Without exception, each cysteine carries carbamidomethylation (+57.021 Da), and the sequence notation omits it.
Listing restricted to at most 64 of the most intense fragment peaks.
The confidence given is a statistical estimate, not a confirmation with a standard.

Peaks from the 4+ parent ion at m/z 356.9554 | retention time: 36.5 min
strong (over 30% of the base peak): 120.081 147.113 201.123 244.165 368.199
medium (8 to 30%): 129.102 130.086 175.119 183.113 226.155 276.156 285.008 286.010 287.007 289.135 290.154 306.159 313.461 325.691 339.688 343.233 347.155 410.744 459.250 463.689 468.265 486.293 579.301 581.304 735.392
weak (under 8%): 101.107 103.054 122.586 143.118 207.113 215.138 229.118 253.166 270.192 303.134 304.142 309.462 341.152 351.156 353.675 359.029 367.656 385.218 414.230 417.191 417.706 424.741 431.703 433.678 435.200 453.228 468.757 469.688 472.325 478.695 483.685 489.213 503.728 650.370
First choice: LRN[+0.9840]GHVGISFVPK (98%)
PTMs: deamidation on N3
Precursor mass error: -0.8 ppm
Matched intensity: 61%
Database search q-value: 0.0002
From protein: Filamin-A (FLNA, P21333)
Species: Homo sapiens
Measured neutral mass: 1423.792 Da
Residues whose order the peaks leave open: L1-R2, G4-H5, S9-F10
Peak identities:
147.113  y_1
244.165  y_2
122.586  y_2++
343.233  y_3
270.192  b_2
385.218  b_3
579.301  b_5
290.154  b_5++
339.688  b_6++
735.392  b_7
368.199  b_7++
424.741  b_8++
129.102  y_1-H2O
130.086  y_1-NH3
226.155  y_2-H2O
253.166  b_2-NH3
459.250  b_9-H2O++
183.113  internal IS-H2O
201.123  internal IS
101.107  imm(K)
120.081  imm(F)

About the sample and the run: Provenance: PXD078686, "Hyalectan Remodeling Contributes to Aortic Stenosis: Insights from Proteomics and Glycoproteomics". Species sampled: Homo sapiens. Conditions of this sample: material: aortic valve leaflet; extract: 4 M guanidine hydrochloride extract (core matrisome), deglycosylated. Digested with trypsin. Recorded with HCD fragmentation (instrument: Q Exactive HF).